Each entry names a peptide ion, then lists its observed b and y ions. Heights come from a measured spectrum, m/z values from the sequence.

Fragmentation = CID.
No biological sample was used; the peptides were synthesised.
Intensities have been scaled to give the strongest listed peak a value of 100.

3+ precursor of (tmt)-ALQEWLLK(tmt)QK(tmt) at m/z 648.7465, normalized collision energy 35
(301.207) 34 [b(1)+]
(376.276) 44 [y(1)+]
(414.291) 31 [b(2)+]
(431.300) 28 [y(3)++]
(487.842) 62 [y(4)++]
(504.334) 59 [y(2)+]
(542.350) 44 [b(3)+]
(544.384) 28 [y(5)++]
(637.423) 72 [y(6)++]
(671.393) 75 [b(4)+]
(701.945) 41 [y(7)++]
(720.953) 100 [b(8)++]
(765.974) 56 [y(8)++]
(784.982) 66 [b(9)++]
(822.516) 91 [y(9)++]
(857.472) 91 [b(5)+]
(861.592) 38 [y(3)+]
(970.556) 38 [b(6)+]
(974.676) 31 [y(4)+]
(1083.640) 19 [b(7)+]
(1087.760) 9 [y(5)+]
(1273.840) 6 [y(6)+]

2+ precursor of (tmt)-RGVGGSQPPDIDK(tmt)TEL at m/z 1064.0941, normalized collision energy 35
(386.271) 3 [b(1)+]
(542.361) 2 [b(3)+]
(590.817) 3 [b(10)++]
(656.404) 1 [b(5)+]
(704.873) 4 [b(12)++]
(719.450) 75 [y(4)+]
(743.436) 4 [b(6)+]
(834.477) 11 [y(5)+]
(842.951) 1 [y(14)++]
(871.495) 31 [b(7)+]
(883.502) 11 [b(13)++]
(934.026) 10 [b(14)++]
(947.561) 75 [y(6)+]
(968.547) 4 [b(8)+]
(998.547) 48 [b(15)++]
(1159.641) 5 [y(8)+]
(1180.627) 100 [b(10)+]
(1256.694) 38 [y(9)+]
(1293.711) 4 [b(11)+]
(1408.738) 75 [b(12)+]
(1471.784) 1 [y(11)+]
(1528.806) 2 [y(12)+]
(1585.827) 2 [y(13)+]
(1741.917) 4 [y(15)+]

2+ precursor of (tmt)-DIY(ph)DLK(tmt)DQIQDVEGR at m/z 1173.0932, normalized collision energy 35
(345.197) 4 [b(1)+]
(361.183) 4 [y(3)+]
(458.281) 8 [b(2)+]
(460.251) 31 [y(4)+]
(472.743) 3 [y(8)++]
(530.257) 5 [y(9)++]
(575.278) 8 [y(5)+]
(701.311) 11 [b(3)+]
(703.337) 19 [y(6)+]
(708.886) 4 [y(10)++]
(765.386) 6 [b(8)++]
(816.421) 84 [y(7)+]
(821.928) 7 [b(9)++]
(822.941) 3 [y(12)++]
(885.958) 10 [b(10)++]
(929.422) 17 [b(5)+]
(943.471) 13 [b(11)++]
(944.480) 93 [y(8)+]
(993.005) 22 [b(12)++]
(1000.998) 72 [y(14)++]
(1057.527) 25 [b(13)++]
(1059.506) 36 [y(9)+]
(1086.037) 27 [b(14)++]
(1286.680) 20 [b(6)+]
(1401.707) 100 [b(7)+]
(1416.764) 9 [y(10)+]
(1529.765) 70 [b(8)+]
(1642.849) 14 [b(9)+]
(1644.875) 9 [y(12)+]
(1770.908) 12 [b(10)+]
(1885.935) 28 [b(11)+]
(1887.905) 5 [y(13)+]
(1985.003) 8 [b(12)+]

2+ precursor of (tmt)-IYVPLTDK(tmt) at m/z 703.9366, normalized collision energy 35
(343.254) 24 [b(1)+]
(376.276) 57 [y(1)+]
(401.747) 2 [y(5)++]
(451.281) 1 [y(6)++]
(491.303) 4 [y(2)+]
(506.318) 43 [b(2)+]
(532.813) 1 [y(7)++]
(592.350) 7 [y(3)+]
(605.386) 87 [b(3)+]
(802.487) 100 [y(5)+]
(815.523) 5 [b(5)+]
(901.556) 16 [y(6)+]
(916.570) 3 [b(6)+]
(1031.597) 38 [b(7)+]
(1064.619) 32 [y(7)+]

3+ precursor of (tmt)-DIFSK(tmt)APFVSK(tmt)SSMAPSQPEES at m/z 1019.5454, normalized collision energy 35
(345.197) 5 [b(1)+]
(458.281) 2 [b(2)+]
(461.188) 14 [y(4)+]
(525.323) 4 [b(5)++]
(560.842) 10 [b(6)++]
(589.246) 2 [y(5)+]
(605.350) 2 [b(3)+]
(682.903) 2 [b(8)++]
(692.382) 2 [b(4)+]
(732.437) 9 [b(9)++]
(753.869) 2 [y(12)++]
(773.331) 16 [y(7)+]
(775.953) 5 [b(10)++]
(844.368) 10 [y(8)+]
(846.919) 2 [y(14)++]
(920.453) 2 [y(15)++]
(954.582) 6 [b(11)++]
(968.980) 3 [y(16)++]
(975.409) 10 [y(9)+]
(998.098) 9 [b(12)++]
(1004.498) 2 [y(17)++]
(1041.614) 10 [b(13)++]
(1049.640) 4 [b(5)+]
(1107.134) 38 [b(14)++]
(1120.677) 8 [b(6)+]
(1142.653) 100 [b(15)++]
(1149.473) 1 [y(11)+]
(1183.127) 2 [y(18)++]
(1191.179) 2 [b(16)++]
(1226.643) 5 [y(19)++]
(1234.695) 13 [b(17)++]
(1298.724) 89 [b(18)++]
(1300.177) 59 [y(20)++]
(1356.720) 4 [y(21)++]
(1364.798) 2 [b(8)+]
(1411.772) 2 [b(20)++]
(1463.866) 2 [b(9)+]
(1593.763) 2 [y(13)+]
(1936.952) 1 [y(16)+]

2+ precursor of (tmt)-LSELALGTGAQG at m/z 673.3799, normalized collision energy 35
(204.098) 7 [y(2)+]
(275.135) 2 [y(3)+]
(332.156) 7 [y(4)+]
(343.254) 3 [b(1)+]
(430.286) 1 [b(2)+]
(433.204) 7 [y(5)+]
(490.226) 49 [y(6)+]
(559.329) 15 [b(3)+]
(603.310) 30 [y(7)+]
(743.450) 53 [b(5)+]
(787.431) 5 [y(9)+]
(856.534) 100 [b(6)+]
(913.556) 16 [b(7)+]
(916.473) 3 [y(10)+]
(1003.505) 2 [y(11)+]
(1014.603) 29 [b(8)+]
(1071.625) 6 [b(9)+]
(1142.662) 35 [b(10)+]